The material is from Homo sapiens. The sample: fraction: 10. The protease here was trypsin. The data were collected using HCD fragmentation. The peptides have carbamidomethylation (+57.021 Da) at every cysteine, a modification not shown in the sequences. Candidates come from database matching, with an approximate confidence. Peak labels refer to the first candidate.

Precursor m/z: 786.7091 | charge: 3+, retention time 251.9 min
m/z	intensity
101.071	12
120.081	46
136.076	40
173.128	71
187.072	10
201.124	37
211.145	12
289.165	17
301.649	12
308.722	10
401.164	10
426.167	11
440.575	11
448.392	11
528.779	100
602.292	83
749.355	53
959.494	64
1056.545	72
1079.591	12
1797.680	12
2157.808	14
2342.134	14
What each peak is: 528.779 = y9++ | 602.292 = y5 | 1056.545 = y9 | 173.128 = a2 | 959.494 = y8 | 749.355 = y6 | 120.081 = imm F | 136.076 = imm Y | 201.124 = b2 | 289.165 = y2 | 101.071 = imm Q | 211.145 = internal PL | 301.649 = y5++ | 426.167 = internal YFD | 401.164 = internal VGED | 187.072 = internal GE
Plausible peptides:
  TVYFDFQVGEDPPLFPSENR selected as M+1 (prob. 0.80)
  TVYFDFQ[+0.9840]VGEDPPLFPSENR (prob. 0.10)
Either deamidation, or the instrument picked a heavier isotope.
Protein: Transmembrane emp24 domain-containing protein 7 (TMED7, Q9Y3B3)
Residues: 121-140
Taxon: Homo sapiens
Neutral mass: 2357.105 Da (M+1 peak)